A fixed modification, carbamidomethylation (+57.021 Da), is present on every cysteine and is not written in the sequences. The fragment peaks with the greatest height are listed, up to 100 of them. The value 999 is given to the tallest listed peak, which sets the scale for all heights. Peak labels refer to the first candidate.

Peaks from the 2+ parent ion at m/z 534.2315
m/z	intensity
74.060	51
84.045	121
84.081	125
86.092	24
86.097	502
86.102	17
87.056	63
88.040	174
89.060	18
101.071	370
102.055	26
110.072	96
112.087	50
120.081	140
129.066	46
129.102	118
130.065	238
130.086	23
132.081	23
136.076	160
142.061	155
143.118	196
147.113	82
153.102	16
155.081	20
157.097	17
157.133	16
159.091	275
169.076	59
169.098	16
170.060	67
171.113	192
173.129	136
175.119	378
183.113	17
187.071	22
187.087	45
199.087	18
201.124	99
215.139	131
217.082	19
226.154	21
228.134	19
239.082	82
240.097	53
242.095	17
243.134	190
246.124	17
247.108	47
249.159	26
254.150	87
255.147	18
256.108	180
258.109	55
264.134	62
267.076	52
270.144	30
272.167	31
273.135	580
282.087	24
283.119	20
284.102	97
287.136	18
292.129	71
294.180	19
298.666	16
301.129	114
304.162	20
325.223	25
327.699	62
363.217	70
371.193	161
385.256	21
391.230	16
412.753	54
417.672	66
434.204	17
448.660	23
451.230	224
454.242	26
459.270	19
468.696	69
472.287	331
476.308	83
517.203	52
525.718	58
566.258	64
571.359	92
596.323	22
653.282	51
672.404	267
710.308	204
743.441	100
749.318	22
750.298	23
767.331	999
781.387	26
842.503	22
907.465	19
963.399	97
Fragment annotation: y7 (767.331); a2 (273.135); y1 (175.119); W immonium (159.091); y3 (451.230); y6 (710.308); D immonium (88.040); F immonium (120.081); E-H2O immonium (84.045); b2 (301.129); b2-NH3 (284.102); y8-NH3++ (468.696); y4 (566.258); a1 (87.056); precursor-NH3++ (525.718); y5 (653.282); R-NH3 immonium (112.087); E immonium (102.055); y7-NH3 (750.298); y7-H2O (749.318); b2-H2O (283.119); y2 (304.162); y2-NH3 (287.136); y3-NH3 (434.204)
First choice: NWGGSDFER
ID confidence: 0.99
Also possible: none
Error: +1.5 ppm | Bond coverage: 7 of 8 | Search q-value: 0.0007 | Species: Mus musculus | Observed mass: 1066.448 Da

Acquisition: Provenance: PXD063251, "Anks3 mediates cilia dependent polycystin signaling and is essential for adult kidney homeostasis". The sample under study is from Mus musculus. Conditions of this sample: strain: Pkd1 flox/flox; Pax8rtTA; TetOCre; material: primary kidney cell culture; extract: anti-Anks3 immunoprecipitate, 75 kDa gel band. The digest was prepared with trypsin. Spectra were acquired on Q Exactive Plus.